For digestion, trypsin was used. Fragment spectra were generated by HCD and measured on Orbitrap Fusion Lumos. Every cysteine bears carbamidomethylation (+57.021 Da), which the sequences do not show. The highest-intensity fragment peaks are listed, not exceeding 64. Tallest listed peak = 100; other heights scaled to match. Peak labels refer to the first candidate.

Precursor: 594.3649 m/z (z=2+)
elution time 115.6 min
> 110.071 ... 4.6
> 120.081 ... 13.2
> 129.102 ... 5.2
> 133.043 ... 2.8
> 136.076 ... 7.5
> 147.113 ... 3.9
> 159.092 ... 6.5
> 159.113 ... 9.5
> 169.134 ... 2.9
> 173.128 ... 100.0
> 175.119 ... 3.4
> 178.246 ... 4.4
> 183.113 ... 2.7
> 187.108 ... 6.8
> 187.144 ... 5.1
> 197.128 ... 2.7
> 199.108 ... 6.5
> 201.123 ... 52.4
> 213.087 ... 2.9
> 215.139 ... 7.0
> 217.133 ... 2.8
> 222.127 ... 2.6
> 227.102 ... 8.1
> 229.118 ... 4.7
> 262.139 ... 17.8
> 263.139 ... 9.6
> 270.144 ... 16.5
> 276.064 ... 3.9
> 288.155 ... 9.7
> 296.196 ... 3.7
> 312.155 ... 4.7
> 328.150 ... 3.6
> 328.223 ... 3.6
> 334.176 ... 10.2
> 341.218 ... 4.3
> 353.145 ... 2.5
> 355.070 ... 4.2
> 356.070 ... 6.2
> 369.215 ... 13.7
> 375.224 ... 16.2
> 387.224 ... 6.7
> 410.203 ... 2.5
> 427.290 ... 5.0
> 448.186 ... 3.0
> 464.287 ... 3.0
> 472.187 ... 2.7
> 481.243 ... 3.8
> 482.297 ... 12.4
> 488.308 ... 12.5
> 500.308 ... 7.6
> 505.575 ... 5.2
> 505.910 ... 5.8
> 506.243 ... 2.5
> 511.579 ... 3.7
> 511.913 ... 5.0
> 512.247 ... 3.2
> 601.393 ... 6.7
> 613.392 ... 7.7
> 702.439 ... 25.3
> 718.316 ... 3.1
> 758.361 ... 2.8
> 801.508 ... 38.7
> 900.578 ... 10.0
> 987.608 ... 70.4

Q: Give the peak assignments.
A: 147.113 -> y1; 262.139 -> y2; 375.224 -> y3; 488.308 -> y4; 601.393 -> y5; 702.439 -> y6; 801.508 -> y7; 900.578 -> y8; 987.608 -> y9; 201.123 -> b2; 288.155 -> b3; 387.224 -> b4; 129.102 -> y1-H2O; 183.113 -> b2-H2O; 270.144 -> b3-H2O; 369.215 -> b4-H2O; 173.128 -> a2; 159.113 -> internal-SV-CO; 187.108 -> internal-SV; 187.144 -> internal-TI-CO; 197.128 -> internal-TI-H2O; 215.139 -> internal-TI; 229.118 -> internal-LD; 328.223 -> internal-TII; 427.290 -> internal-VTII

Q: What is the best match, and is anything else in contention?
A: SISVVTIILDK
Confidence: 99%

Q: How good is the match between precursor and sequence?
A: The m/z should be 594.3659 in theory, so the error is -1.7 ppm.